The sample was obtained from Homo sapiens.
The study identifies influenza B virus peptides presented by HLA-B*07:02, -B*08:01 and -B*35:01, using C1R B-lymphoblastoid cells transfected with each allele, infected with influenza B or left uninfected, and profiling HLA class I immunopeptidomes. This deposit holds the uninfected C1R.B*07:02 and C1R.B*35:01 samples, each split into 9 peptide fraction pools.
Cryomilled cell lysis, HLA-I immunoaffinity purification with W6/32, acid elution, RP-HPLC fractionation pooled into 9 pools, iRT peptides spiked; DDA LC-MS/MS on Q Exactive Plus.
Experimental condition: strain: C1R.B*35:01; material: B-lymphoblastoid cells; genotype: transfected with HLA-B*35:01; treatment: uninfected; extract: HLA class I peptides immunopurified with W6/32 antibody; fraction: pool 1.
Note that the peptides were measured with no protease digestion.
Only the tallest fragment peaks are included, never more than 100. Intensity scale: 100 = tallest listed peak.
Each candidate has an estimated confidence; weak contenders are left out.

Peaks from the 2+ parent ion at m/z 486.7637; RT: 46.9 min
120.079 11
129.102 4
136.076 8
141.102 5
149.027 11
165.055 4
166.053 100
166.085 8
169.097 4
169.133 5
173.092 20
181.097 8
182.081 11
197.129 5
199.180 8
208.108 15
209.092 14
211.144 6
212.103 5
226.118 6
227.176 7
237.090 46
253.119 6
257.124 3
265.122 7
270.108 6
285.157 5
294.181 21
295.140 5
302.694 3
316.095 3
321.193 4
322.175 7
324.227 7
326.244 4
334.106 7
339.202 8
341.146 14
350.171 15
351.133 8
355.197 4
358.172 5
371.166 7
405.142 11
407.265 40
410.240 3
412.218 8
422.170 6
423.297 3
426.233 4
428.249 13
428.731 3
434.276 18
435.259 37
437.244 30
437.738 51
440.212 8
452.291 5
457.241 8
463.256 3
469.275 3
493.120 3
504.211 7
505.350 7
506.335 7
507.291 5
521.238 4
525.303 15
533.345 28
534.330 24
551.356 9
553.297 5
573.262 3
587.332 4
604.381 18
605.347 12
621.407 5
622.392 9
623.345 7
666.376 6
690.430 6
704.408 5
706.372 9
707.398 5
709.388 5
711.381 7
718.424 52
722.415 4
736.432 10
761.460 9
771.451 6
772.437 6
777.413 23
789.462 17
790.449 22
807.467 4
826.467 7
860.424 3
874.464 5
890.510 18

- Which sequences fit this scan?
  QPLLVANAM[+15.9949]
Assignment confidence: 99%

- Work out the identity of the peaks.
  166.053: y(1) | 173.092: y(2)-CH4SO | 199.180: internal LL-CO | 208.108: b(2)-H2O | 209.092: b(2)-NH3 | 211.144: internal PL | 226.118: b(2) | 227.176: internal LL | 237.090: y(2) | 257.124: internal ANA | 285.157: internal VAN | 321.193: b(3)-H2O | 322.175: b(3)-NH3 | 324.227: internal PLL | 326.244: internal LLV | 334.106: y(3)-NH3 | 339.202: b(3) | 351.133: y(3) | 358.172: y(4)-CH4SO | 405.142: y(4)-NH3 | 422.170: y(4) | 423.297: internal PLLV | 434.276: b(4)-H2O | 435.259: b(4)-NH3 | 452.291: b(4) | 457.241: y(5)-CH4SO | 504.211: y(5)-NH3 | 521.238: y(5) | 533.345: b(5)-H2O | 534.330: b(5)-NH3 | 551.356: b(5) | 604.381: b(6)-H2O | 622.392: b(6) | 718.424: b(7)-H2O | 736.432: b(7) | 789.462: b(8)-H2O | 790.449: b(8)-NH3 | 807.467: b(8)

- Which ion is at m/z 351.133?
  Identity of m/z 351.133: y(3) - the last 3 residues (NAM), charge 1+.

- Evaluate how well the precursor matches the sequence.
  Calculated m/z: 486.7628; error: +1.9 ppm.

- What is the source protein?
  Hyccin 2 (HYCC2, Q8IXS8), residues 274 to 282.